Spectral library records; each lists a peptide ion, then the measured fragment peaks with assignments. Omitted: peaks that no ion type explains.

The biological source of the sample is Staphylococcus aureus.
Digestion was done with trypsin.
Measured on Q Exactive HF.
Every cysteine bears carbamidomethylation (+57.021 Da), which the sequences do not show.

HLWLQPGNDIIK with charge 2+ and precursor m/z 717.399
(101.071) 21 [immonium Q]; (110.072) 94 [immonium H]; (129.102) 23 [y1-H2O]; (130.086) 19 [y1-NH3]
(147.113) 32 [y1]; (223.155) 100 [a2]; (251.150) 98 [b2]; (260.197) 15 [y2]
(269.124) 11 [internal PGN]; (272.176) 10 [internal LW-CO]; (300.171) 16 [internal LW]; (373.281) 6 [y3]
(384.151) 58 [internal PGND]; (419.219) 23 [b3-H2O]; (428.229) 6 [internal WLQ]; (437.230) 23 [b3]
(497.235) 23 [internal PGNDI]; (550.314) 13 [b4]; (610.320) 9 [internal PGNDII]; (659.373) 5 [y6]
(678.373) 26 [b5]; (756.425) 58 [y7]; (866.474) 5 [y8-H2O]; (867.459) 12 [y8-NH3]
(997.569) 6 [y9]; (1061.518) 9 [b9]; (1183.647) 11 [y10]
Probability: 0.99

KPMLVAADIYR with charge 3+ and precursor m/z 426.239
(112.088) 7 [immonium R-NH3]; (115.087) 25 [internal AA-CO]; (136.076) 76 [immonium Y]; (143.082) 13 [internal AA]
(158.093) 21 [y1-NH3]; (159.077) 6 [internal AD-CO]; (175.119) 87 [y1]; (187.072) 6 [internal AD]
(201.106) 16 [internal PM-CO]; (209.129) 9 [b2-NH3]; (226.155) 29 [b2]; (229.101) 46 [internal PM]
(242.150) 7 [internal VAA]; (249.160) 13 [internal IY-CO]; (258.109) 15 [internal AAD]; (277.155) 6 [internal IY]
(321.156) 47 [y2-NH3]; (338.182) 73 [y2]; (342.185) 42 [internal PML]; (357.195) 23 [b3]
(434.241) 6 [y3-NH3]; (441.254) 10 [internal PMLV]; (442.286) 6 [a4]; (451.267) 100 [y3]
(470.280) 76 [b4]; (541.353) 9 [a5]; (549.270) 7 [y4-NH3]; (566.294) 80 [y4]
(569.348) 43 [b5]; (637.331) 43 [y5]; (640.386) 26 [b6]; (708.368) 29 [y6]
Probability: 0.99

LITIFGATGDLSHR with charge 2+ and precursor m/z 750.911
(110.072) 15 [immonium H]; (112.087) 9 [immonium R-NH3]; (120.081) 100 [immonium F]; (175.119) 38 [y1]
(199.181) 57 [a2]; (227.176) 52 [b2]; (310.213) 59 [b3-H2O]; (328.223) 36 [b3]
(399.209) 9 [y3]; (512.294) 47 [y4]; (684.342) 16 [y6]; (785.389) 21 [y7]
(856.427) 14 [y8]; (913.447) 67 [y9]; (1060.518) 66 [y10]; (1173.609) 12 [y11]
(1274.649) 17 [y12]
Probability: 0.99